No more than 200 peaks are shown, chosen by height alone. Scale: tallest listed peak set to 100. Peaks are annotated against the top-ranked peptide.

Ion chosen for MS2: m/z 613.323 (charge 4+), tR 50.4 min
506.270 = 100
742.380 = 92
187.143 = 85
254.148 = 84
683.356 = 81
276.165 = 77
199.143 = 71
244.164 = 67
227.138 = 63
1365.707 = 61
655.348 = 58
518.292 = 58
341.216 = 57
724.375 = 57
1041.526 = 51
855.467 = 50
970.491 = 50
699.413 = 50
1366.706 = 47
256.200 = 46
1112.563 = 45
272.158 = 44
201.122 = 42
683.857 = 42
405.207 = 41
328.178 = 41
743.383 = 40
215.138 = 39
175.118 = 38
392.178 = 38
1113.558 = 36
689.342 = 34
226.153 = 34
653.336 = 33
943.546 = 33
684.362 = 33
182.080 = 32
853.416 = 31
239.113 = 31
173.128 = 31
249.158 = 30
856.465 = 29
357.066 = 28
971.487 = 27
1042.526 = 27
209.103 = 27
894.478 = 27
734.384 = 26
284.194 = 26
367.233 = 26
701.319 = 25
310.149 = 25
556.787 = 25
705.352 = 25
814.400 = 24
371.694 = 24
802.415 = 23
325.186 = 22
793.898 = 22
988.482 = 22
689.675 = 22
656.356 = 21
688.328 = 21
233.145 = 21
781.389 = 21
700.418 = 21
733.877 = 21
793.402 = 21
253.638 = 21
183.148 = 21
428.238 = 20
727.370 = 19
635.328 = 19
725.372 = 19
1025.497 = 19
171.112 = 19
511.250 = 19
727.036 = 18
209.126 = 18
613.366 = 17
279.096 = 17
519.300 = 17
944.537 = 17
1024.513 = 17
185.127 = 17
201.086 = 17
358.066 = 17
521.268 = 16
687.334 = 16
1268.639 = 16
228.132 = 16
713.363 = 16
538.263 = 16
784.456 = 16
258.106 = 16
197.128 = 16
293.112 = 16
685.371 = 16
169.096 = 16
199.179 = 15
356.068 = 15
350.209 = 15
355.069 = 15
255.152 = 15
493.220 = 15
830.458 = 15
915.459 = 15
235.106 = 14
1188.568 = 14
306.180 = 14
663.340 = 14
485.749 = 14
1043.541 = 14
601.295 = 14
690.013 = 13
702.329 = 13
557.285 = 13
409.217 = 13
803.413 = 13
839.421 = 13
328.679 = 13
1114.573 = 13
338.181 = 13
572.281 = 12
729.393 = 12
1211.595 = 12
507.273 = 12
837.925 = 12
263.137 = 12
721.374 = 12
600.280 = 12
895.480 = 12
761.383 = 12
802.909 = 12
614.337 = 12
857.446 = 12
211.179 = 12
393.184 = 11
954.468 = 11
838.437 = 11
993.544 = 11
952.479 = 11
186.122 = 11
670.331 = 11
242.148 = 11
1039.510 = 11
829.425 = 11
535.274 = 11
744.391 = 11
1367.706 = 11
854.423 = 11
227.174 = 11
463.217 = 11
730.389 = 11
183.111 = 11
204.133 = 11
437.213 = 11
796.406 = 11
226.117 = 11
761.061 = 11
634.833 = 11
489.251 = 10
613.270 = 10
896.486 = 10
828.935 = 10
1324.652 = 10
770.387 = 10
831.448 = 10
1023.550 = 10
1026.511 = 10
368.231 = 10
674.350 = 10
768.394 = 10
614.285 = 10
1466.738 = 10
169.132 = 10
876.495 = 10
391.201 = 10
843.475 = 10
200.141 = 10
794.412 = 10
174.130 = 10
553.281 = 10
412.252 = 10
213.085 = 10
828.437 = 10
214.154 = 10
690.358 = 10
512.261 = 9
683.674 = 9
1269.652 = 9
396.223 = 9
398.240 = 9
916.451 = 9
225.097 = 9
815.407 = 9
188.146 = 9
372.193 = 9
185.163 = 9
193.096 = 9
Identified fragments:
- y1+, 175.118
- y2+, 276.165
- y3+, 405.207
- y4+, 518.292
- y5+, 655.348
- y5++, 328.178
- y6+, 742.380
- y6++, 371.694
- y7+, 855.467
- y7++, 428.238
- y8+, 970.491
- y8++, 485.749
- y9+, 1041.526
- y9++, 521.268
- y10+, 1112.563
- y10++, 556.787
- y12+, 1268.639
- y12++, 634.833
- y13+, 1365.707
- y13++, 683.356
- y14+, 1466.738
- y14++, 733.877
- y15++, 802.415
- y15+++, 535.274
- y16++, 837.925
- y17++, 894.478
- y19+++, 689.342
- y20+++, 727.036
- b1+, 171.112
- b2+, 272.158
- b5+, 663.340
- y6-H2O+, 724.375
- y7-NH3+, 838.437
- y8-H2O+, 952.479
- y9-NH3+, 1024.513
- y9-H2O++, 512.261
- y13-H2O++, 674.350
- y15-H2O++, 793.402
- y15-NH3++, 793.898
- b2-H2O+, 254.148
- b3-H2O+, 367.233
- a2+, 244.164
- LS-CO internal, 173.128
- LS-H2O internal, 183.111
- IA internal, 185.127
- TL-CO internal, 187.143
- TL-H2O internal, 197.128
- LS internal, 201.122
- AH internal, 209.103
- TL internal, 215.138
- SH internal, 225.097
- GVA internal, 228.132
- HT internal, 239.113
- VAA internal, 242.148
- AAD internal, 258.106
- YD internal, 279.096
- AHT internal, 310.149
- PGVA internal, 325.186
- LSH internal, 338.181
- LYD internal, 392.178
- HTPG internal, 393.184
- PGVAA internal, 396.223
- DIAH internal, 437.213
- YDIA internal, 463.217
- PGVAAD internal, 511.250
- LS-CO internal M+1, 174.130
- TL-CO internal M+1, 188.146
- b2-H2O+ M+1, 255.152
- y5++ M+1, 328.679
- y6++ M+1, 372.193
- y4+ M+1, 519.300
- y10++ M+1, 557.285
- y5+ M+1, 656.356
- y13++ M+1, 683.857
- y13++ M+2, 684.362
- y19+++ M+1, 689.675
- y19+++ M+2, 690.013
- y6-H2O+ M+1, 725.372
- y20+++ M+1, 727.370
- y14++ M+1, 734.384
- y6+ M+1, 743.383
- y6+ M+2, 744.391
- y15++ M+1, 802.909
- y15++ M+2, 803.413
- y7+ M+1, 856.465
- y8+ M+1, 971.487
- y9+ M+1, 1042.526
- y10+ M+1, 1113.558
- y12+ M+1, 1269.652
- y13+ M+1, 1366.706
- y13+ M+2, 1367.706
Best candidate: [+57.0215]-LTLYDIAHTPGVAADLSHIETR (0.80); else anything else (0.20)

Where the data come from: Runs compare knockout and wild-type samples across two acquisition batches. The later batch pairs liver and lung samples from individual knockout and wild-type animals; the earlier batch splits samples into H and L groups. Recorded for this sample: material: liver. The proteins underwent trypsin digestion. Fragmentation was carried out by HCD.